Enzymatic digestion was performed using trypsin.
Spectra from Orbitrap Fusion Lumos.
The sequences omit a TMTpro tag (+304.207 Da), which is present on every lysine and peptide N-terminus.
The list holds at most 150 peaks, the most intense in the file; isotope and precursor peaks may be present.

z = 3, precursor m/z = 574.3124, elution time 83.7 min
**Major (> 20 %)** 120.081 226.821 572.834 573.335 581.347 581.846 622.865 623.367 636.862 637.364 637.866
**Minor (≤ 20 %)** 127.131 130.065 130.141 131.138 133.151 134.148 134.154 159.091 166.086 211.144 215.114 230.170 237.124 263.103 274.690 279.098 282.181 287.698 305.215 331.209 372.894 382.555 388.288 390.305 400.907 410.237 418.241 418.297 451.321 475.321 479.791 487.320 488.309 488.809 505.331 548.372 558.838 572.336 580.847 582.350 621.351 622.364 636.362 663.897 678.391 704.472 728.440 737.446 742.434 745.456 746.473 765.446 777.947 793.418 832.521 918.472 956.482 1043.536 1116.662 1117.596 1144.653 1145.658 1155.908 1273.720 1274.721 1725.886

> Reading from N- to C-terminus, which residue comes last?
R (arginine).

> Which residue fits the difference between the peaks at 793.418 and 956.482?
The two peaks differ by 163.064; this matches tyrosine (Y), residue mass 163.063.

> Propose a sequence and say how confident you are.
LSPYYDFISVGR
ID confidence: 0.99

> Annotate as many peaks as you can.
m/z 120.081: F immonium
m/z 127.131: reporter
m/z 130.141: reporter
m/z 131.138: reporter
m/z 133.151: reporter
m/z 134.148: reporter
m/z 134.154: reporter
m/z 215.114: y2-NH3
m/z 305.215: tag ion
m/z 331.209: y3
m/z 390.305: a1
m/z 418.241: y4
m/z 418.297: b1
m/z 487.320: b2-H2O
m/z 505.331: b2
m/z 678.391: y6
m/z 737.446: a4
m/z 765.446: b4
m/z 793.418: y7
m/z 956.482: y8
m/z 1043.536: b6

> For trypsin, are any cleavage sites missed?
Count: 0.

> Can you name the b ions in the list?
b1, b2, b4 and b6.

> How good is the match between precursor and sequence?
m/z calculated: 574.3125. Resulting error: -0.2 ppm.